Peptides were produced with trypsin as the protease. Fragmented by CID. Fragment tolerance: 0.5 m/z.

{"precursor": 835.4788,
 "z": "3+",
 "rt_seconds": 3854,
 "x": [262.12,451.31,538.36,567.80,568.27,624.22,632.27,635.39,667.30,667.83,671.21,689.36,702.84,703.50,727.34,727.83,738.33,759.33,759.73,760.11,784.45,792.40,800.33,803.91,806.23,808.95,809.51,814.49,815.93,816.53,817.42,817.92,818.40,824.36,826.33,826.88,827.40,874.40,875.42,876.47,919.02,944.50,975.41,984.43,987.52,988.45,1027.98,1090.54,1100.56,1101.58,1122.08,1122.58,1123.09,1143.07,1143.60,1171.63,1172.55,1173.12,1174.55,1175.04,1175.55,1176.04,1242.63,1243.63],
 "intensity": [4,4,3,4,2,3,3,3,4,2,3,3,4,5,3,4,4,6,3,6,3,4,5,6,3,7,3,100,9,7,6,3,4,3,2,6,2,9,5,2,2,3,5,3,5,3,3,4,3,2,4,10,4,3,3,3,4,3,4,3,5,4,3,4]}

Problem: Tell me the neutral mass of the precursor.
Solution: 2503.415 Da, where the mass equals 3 times (m/z − 1.00728).

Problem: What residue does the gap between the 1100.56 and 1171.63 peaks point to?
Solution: A difference of 71.07 is observed; it matches alanine (A), residue mass 71.04.

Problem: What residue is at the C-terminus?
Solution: Arginine (R)

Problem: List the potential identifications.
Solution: {"[+304.2071]-K[+304.2071]LM[+15.9949]HQAALLGQALQDSR": "99%"}

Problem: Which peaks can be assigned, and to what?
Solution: y_2 = 262.12; y_6 = 689.36; b_9 2+ = 815.93; y_8 = 874.40; y_8 isotope = 875.42; y_9 = 987.52; y_9 isotope = 988.45; y_10 = 1100.56; y_10 isotope = 1101.58; b_15 2+ = 1122.58; y_11 = 1171.63; y_12 = 1242.63

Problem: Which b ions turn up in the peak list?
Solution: b9 and b15.